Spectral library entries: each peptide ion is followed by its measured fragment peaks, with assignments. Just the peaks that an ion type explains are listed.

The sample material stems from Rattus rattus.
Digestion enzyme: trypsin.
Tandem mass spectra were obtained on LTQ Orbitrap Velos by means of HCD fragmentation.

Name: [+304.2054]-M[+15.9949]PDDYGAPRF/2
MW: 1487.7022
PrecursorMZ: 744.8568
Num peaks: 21
136.076 7 imm Y
305.161 14 y2-NH3
305.209 11 cleaved tag
328.114 10 internal-PDD
402.213 45 y3-NH3
419.240 18 y3
452.245 39 b1
490.277 6 y4
547.299 15 y5
600.328 6 b3-CH4SO
619.236 4 internal-PDDYGA
693.335 4 y6-NH3
710.362 100 y6
712.857 17 precursor-CH4SO^2
715.353 14 b4-CH4SO
825.389 42 y7
923.392 6 y8-NH3
935.437 5 b6-CH4SO
940.416 7 y8
1006.475 5 b7-CH4SO
1037.469 61 y9
Probability correct: 0.99

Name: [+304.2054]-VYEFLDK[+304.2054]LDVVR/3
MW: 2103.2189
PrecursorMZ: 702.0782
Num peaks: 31
102.055 9 imm E
112.087 5 imm R-NH3
136.076 64 imm Y
158.092 13 y1-NH3
171.150 10 internal-VV-CO
175.119 98 y1
199.144 8 internal-VV
229.119 7 internal-LD
257.161 16 y2-NH3
265.119 8 internal-YE-CO
274.187 13 y2
293.114 22 internal-YE
305.209 25 cleaved tag
328.187 5 internal-LDV
373.256 100 y3
376.283 22 a1
404.278 93 b1
440.182 6 internal-YEF
471.256 6 y4-NH3
488.284 23 y4
517.334 13 y6^2
539.348 8 a2
567.342 23 b2
601.369 21 y5
661.416 12 internal-LDK[+304.2054]
668.385 6 a3
696.384 43 b3
776.435 5 internal-DK[+304.2054]LD
843.457 12 b4
1033.657 11 y6
1071.566 8 b6
Probability correct: 0.99

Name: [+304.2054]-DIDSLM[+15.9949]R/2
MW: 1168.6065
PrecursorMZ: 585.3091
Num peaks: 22
112.087 4 imm R-NH3
158.092 9 y1-NH3
175.119 32 y1
258.157 4 y2-CH4SO
305.210 4 cleaved tag
420.236 51 b1
458.272 66 y4-CH4SO
505.325 5 a2
522.270 7 y4
533.320 9 b2
553.310 100 precursor-CH4SO^2
573.299 8 y5-CH4SO
648.348 36 b3
686.383 38 y6-CH4SO
707.384 5 a4
717.368 11 b4-H2O
735.379 21 b4
750.381 3 y6
820.469 7 a5
830.453 5 b5-H2O
848.465 7 b5
931.502 3 b6-CH4SO
Probability correct: 0.99

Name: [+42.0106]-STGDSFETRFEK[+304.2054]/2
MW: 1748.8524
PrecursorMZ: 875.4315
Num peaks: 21
213.087 50 b2-H2O
270.108 33 b3-H2O
274.103 69 internal-TGD
305.210 17 cleaved tag
361.133 19 internal-TGDS
385.136 22 b4-H2O
403.145 14 b4
451.316 64 y1
472.168 29 b5-H2O
490.179 33 b5
534.267 14 internal-FETR
580.358 26 y2
619.235 22 b6-H2O
674.363 100 y8^2
727.426 39 y3
967.551 12 y5-NH3
984.576 16 y5
1023.438 22 b9
1113.619 13 y6
1271.554 22 a11
1299.552 29 b11
Probability correct: 0.99

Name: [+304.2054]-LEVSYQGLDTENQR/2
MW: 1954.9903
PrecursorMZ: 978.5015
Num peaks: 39
136.076 8 imm Y
158.093 6 y1-NH3
175.119 29 y1
243.109 5 internal-NQ
286.152 5 y2-NH3
303.177 9 y2
305.209 18 cleaved tag
390.299 19 a1
400.194 13 y3-NH3
417.220 30 y3
418.294 86 b1
519.341 20 a2
546.267 7 y4
547.336 96 b2
603.284 7 y10-H2O^2
618.410 11 a3
629.301 3 y5-H2O
630.283 4 y5-NH3
646.405 25 b3
647.311 100 y5
705.440 4 a4
715.426 13 b4-H2O
733.437 14 b4
745.311 4 y6-NH3
762.338 10 y6
868.504 4 a5
875.419 4 y7
878.490 5 b5-H2O
896.500 5 b5
932.444 24 y8
1024.563 7 b6
1042.493 3 y9-H2O
1043.477 10 y9-NH3
1060.504 7 y9
1081.579 6 b7
1223.566 10 y10
1310.593 17 y11
1409.669 9 y12
1538.710 4 y13
Probability correct: 0.99

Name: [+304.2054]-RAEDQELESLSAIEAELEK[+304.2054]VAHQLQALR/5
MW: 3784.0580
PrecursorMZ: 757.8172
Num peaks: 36
102.055 17 imm E
110.071 13 imm H
175.119 21 y1
243.134 13 internal-EL
305.210 8 cleaved tag
388.713 34 b4^2
433.254 10 y7^2
452.742 13 b5^2
487.299 13 y4
517.263 73 b6^2
573.806 56 b7^2
600.380 20 y5
638.326 100 b8^2
672.836 72 b9-H2O^2
681.841 94 b9^2
728.444 27 y6
729.372 19 b10-H2O^2
729.883 18 b10-H2O^2+i
734.454 11 y10^2
738.385 14 b10^2
772.895 90 b11-H2O^2
776.417 17 b4
781.900 24 b11^2
798.980 10 y11^2
808.413 42 b12-H2O^2
817.417 14 b12^2
855.518 18 y12^2
865.501 36 y7
920.038 12 y13^2
936.538 35 y8
955.558 27 y14^2
1011.077 7 y15-H2O^2
1020.079 29 y15^2
1033.518 13 b6
1035.611 19 y9
1076.626 9 y16^2
Probability correct: 0.99